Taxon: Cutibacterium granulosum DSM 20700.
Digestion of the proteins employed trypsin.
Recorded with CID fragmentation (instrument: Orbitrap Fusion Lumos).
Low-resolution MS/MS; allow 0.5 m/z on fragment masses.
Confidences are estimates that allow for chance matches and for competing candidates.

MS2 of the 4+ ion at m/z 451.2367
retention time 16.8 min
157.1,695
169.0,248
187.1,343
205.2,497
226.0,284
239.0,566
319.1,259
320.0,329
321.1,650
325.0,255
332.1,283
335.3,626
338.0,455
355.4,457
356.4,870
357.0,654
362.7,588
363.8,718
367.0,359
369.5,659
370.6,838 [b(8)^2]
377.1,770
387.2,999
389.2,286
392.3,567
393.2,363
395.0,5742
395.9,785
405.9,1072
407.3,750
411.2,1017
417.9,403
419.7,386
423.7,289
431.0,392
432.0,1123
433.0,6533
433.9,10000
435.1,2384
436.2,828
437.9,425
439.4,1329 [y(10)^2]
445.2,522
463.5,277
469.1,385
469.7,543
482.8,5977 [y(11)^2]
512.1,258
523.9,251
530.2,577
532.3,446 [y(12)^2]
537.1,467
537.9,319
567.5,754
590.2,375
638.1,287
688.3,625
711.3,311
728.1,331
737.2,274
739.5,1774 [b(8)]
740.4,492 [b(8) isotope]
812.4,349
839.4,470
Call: TMGHAGAIVSGSSGTAAAKK
Estimated confidence: 99%
Intensity explained: 17% | From protein: Succinate--CoA ligase [ADP-forming] subunit alpha (sucD, U1EX27) | Position in protein: 248-267 | Species: Cutibacterium granulosum | Order not fixed by the main ion series: T1-I8, G11-K20